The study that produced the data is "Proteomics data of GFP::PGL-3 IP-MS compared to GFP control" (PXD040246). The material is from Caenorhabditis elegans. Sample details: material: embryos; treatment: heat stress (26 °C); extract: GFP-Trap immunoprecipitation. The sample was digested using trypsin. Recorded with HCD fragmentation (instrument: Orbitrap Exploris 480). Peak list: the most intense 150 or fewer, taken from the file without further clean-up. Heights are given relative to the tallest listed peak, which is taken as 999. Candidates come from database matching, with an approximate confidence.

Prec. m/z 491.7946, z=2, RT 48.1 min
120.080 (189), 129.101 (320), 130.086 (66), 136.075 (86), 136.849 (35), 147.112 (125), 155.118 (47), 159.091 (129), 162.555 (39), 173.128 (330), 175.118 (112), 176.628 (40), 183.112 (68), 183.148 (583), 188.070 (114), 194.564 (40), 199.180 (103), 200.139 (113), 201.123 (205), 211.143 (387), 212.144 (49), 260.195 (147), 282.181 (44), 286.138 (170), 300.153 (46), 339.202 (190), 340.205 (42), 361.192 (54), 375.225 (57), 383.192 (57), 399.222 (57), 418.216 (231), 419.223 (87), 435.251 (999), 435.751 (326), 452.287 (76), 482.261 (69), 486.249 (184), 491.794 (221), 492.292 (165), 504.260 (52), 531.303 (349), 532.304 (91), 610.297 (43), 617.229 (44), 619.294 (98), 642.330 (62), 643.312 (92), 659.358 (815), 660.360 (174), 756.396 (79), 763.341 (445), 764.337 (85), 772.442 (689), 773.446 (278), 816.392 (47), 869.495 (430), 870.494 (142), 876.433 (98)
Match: LPLQLGWR
P(correct): 0.99
Other possibilities: n/a
PTMs: none | Formula: C47H75N13O10 | Precursor mass error: -1.4 ppm | Protein match: Bromodomain adjacent to zinc finger domain protein 2 (baz-2, Q23590) | Taxon: Caenorhabditis elegans | Stretches of unproven order: none
Fragment matches: 159.091 is imm W, 175.118 is y1, 183.148 is a2, 211.143 is b2, 339.202 is internal PLQ, 340.205 is internal PLQ+i, 361.192 is y2, 418.216 is y3, 419.223 is y3+i, 435.251 is y7^2, 435.751 is y7^2+i, 452.287 is b4, 491.794 is parent^2, 492.292 is parent^2+i, 531.303 is y4, 532.304 is y4+i, 642.330 is y5-NH3, 659.358 is y5, 660.360 is y5+i, 772.442 is y6, 773.446 is y6+i, 869.495 is y7, 870.494 is y7+i